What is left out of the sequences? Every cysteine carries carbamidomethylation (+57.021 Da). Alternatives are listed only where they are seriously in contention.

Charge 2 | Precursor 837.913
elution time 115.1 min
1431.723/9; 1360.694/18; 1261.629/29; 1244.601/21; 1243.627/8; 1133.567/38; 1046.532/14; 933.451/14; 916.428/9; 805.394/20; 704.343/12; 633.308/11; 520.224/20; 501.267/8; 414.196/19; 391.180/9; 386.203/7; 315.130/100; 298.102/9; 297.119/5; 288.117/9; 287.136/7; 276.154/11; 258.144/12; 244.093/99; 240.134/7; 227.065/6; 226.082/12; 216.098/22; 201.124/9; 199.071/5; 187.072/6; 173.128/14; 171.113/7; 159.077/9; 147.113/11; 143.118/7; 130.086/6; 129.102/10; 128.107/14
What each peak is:
y1 147.113
y2 276.154
y3 391.180
y4 520.224
y5 633.308
y6 704.343
y7 805.394
y8 933.451
y9 1046.532
y10 1133.567
y11 1261.629
y12 1360.694
y13 1431.723
b2 244.093
b3 315.130
b4 414.196
y1-H2O 129.102
y1-NH3 130.086
y2-H2O 258.144
y8-NH3 916.428
y11-H2O 1243.627
y11-NH3 1244.601
b2-H2O 226.082
b2-NH3 227.065
b3-H2O 297.119
b3-NH3 298.102
a2 216.098
a3 287.136
a4 386.203
int AV-CO 143.118
int AV 171.113
int SL-CO 173.128
int SL 201.124
ID: NEAVQSLQTAIEDEK [firm]
Mods: none
Elemental formula: C69H115N19O29
Calculated monoisotopic mass: 1673.8108 Da
Bonds covered: 13 of 14
Measured neutral mass: 1673.811 Da

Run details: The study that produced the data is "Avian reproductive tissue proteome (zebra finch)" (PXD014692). Organism(s): Taeniopygia guttata. The sample: run type: fraction series; extract: RIPA buffer protein extract, SDS-PAGE in-gel tryptic digest. Proteolysis: trypsin. Fragment spectra were generated by HCD and measured on Q Exactive.